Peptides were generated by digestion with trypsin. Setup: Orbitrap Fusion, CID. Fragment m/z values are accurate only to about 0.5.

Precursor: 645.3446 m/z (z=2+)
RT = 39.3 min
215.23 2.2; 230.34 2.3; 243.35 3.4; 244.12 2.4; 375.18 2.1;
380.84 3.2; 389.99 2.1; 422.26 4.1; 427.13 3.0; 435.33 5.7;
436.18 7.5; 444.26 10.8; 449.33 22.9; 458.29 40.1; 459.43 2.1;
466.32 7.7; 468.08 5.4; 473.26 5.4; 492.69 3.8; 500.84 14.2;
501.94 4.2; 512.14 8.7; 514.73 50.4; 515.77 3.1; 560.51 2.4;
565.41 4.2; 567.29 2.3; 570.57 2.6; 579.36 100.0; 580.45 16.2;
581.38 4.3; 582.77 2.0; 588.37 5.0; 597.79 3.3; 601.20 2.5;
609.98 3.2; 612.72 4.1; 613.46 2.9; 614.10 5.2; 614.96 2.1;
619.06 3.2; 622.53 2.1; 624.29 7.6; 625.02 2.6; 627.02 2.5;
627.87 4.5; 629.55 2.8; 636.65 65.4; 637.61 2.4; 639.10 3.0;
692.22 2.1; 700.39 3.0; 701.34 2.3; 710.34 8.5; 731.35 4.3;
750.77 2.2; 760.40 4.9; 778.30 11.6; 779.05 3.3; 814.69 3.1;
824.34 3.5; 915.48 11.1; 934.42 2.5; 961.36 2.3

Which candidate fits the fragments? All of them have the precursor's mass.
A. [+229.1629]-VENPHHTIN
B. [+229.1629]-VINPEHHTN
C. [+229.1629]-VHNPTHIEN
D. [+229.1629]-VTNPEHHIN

C

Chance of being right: 99%
Peaks accounted for:
  375.18 y_3 +IEN
  512.14 y_4 +H
  710.34 y_6 +PT
  824.34 y_7 +N
  961.36 y_8 +H
  466.32 b_2 +[+229.1629]-VH
  778.30 b_5 +NPT
  915.48 b_6 +H
  458.29 b_6²⁺
  514.73 b_7²⁺ +I
  579.36 b_8²⁺ +E
  692.22 y_6-H2O
  760.40 b_5-H2O
  449.33 b_6-H2O²⁺ or b_2-NH3
  636.65 precursor-H2O²⁺